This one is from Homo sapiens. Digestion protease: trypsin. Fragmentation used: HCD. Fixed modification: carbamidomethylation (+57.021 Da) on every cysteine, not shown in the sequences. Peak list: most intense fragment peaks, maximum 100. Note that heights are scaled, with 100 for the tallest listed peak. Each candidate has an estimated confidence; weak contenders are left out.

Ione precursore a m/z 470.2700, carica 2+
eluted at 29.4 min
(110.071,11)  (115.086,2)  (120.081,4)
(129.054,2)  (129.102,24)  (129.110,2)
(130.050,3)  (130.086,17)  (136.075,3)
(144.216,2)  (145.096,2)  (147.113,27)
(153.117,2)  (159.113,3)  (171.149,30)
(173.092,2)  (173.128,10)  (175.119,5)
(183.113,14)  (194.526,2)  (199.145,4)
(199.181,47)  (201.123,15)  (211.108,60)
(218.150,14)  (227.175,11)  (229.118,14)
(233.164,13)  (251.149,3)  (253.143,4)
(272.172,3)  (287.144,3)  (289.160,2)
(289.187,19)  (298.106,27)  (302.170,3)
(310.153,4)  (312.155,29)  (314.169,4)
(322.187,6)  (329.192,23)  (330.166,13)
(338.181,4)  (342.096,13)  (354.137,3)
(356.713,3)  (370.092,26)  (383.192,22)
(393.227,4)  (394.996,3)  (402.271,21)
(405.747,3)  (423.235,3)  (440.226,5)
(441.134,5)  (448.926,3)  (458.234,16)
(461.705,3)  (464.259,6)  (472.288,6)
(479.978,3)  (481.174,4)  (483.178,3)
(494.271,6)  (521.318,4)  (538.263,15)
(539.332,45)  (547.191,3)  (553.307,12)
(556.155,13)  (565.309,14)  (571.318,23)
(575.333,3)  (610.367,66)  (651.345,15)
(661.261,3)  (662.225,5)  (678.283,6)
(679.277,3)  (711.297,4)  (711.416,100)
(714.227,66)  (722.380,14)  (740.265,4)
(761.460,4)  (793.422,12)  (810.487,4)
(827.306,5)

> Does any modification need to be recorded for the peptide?
Yes, namely acetylation on the N-terminus.

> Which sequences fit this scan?
[+42.0106]-SVTAHLAAK, 90%

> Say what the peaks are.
[(110.071, "Imm-H"), (129.102, "y1-H2O"), (130.050, "b1"), (130.086, "y1-NH3"), (145.096, "TA-CO internal"), (147.113, "y1"), (173.092, "TA internal"), (201.123, "a2"), (211.108, "b2-H2O"), (218.150, "y2"), (229.118, "b2"), (251.149, "HL internal"), (289.187, "y3"), (302.170, "a3"), (310.153, "TAH internal"), (312.155, "b3-H2O"), (322.187, "AHL internal"), (330.166, "b3"), (383.192, "b4-H2O"), (393.227, "AHLA internal"), (402.271, "y4"), (405.747, "y8(2+)"), (423.235, "TAHL internal"), (538.263, "b5"), (539.332, "y5"), (610.367, "y6"), (651.345, "b6"), (711.416, "y7"), (722.380, "b7"), (793.422, "b8"), (810.487, "y8")]